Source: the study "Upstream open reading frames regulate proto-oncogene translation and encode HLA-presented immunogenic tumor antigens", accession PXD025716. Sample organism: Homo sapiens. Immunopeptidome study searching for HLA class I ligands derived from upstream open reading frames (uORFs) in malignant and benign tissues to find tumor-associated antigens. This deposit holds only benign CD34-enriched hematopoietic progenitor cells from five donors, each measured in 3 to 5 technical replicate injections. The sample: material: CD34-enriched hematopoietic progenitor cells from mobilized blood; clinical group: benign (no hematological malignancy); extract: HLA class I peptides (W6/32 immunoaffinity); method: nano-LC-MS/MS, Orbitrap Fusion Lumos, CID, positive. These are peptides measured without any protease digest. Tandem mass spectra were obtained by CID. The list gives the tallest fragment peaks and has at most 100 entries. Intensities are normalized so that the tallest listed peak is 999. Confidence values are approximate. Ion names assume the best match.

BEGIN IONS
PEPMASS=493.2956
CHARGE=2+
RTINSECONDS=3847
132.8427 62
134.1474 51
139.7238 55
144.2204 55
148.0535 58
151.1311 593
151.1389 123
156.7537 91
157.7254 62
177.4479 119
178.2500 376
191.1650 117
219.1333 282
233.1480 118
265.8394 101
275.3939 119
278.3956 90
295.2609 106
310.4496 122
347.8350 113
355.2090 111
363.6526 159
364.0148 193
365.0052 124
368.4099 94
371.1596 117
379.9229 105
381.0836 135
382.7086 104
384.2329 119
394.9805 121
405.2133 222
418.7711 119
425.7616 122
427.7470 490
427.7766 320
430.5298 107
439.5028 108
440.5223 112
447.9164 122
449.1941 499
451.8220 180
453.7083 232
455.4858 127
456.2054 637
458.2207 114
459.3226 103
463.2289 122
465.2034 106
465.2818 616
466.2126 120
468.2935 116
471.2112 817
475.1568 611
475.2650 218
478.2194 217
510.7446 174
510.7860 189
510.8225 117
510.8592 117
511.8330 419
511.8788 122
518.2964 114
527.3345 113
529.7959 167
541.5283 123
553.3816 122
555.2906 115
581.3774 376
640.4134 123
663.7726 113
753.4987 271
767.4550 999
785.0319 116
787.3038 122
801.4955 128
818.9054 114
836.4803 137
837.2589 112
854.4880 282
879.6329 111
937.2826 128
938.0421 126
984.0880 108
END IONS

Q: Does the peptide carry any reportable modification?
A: None.

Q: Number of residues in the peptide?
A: The peptide is 8 residues long.

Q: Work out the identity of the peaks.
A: 219.1333: y2; 355.2090: b3; 384.2329: b6(2+); 405.2133: y3; 427.7470: b7(2+); 468.2935: b4; 518.2964: y4; 553.3816: a5; 581.3774: b5; 767.4550: b6; 836.4803: b7-H2O; 854.4880: b7

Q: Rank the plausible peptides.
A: RPTLLWSL
Certainty: 0.99

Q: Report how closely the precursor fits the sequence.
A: Calc. m/z 493.2951, error +1.0 ppm.

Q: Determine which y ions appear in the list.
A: y2, y3 and y4.